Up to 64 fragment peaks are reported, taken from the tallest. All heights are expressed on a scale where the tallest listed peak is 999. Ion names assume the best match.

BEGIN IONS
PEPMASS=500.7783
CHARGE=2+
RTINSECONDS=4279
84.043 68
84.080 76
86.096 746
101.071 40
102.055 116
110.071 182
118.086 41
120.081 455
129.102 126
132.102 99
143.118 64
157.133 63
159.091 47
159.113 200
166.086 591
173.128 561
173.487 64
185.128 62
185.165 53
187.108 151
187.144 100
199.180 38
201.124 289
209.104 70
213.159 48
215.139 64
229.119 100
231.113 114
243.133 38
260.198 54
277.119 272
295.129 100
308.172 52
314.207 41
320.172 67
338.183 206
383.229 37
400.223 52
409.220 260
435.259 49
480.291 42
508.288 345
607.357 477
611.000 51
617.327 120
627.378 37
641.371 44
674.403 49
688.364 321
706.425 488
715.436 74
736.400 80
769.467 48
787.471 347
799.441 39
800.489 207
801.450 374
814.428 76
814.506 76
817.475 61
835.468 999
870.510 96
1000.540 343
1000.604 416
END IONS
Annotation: 166.086 y1 | 295.129 y2 | 201.124 b2 | 338.183 b3 | 409.220 b4 | 508.288 b5 | 607.357 b6 | 706.425 b7 | 835.468 b8 | 277.119 y2-H2O | 320.172 b3-H2O | 173.128 a2 | 480.291 a5 | 209.104 int(HA) | 229.119 int(VE) | 308.172 int(HAV) | 84.043 imm(E-H2O) | 86.096 imm(L/I) | 102.055 imm(E) | 110.071 imm(H) | 120.081 imm(F)
Best hit: SLHAVVVEF - 99%
PTMs: none; Error: +3.1 ppm; Share of listed intensity explained: 59%; Cleavages seen: 7 of 8; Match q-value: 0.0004; Protein's organism: Homo sapiens

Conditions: Species of origin: Homo sapiens. The sample: run type: fraction series; strain: SK-N-MC expressing HLA-A*02:01; material: cells; health: Ewing sarcoma; treatment: untreated; extract: HLA class I peptides (bb7.2 immunoprecipitation); fraction: 6. Enzyme field: none; sample not digested. Mass spectrometer: Orbitrap Fusion.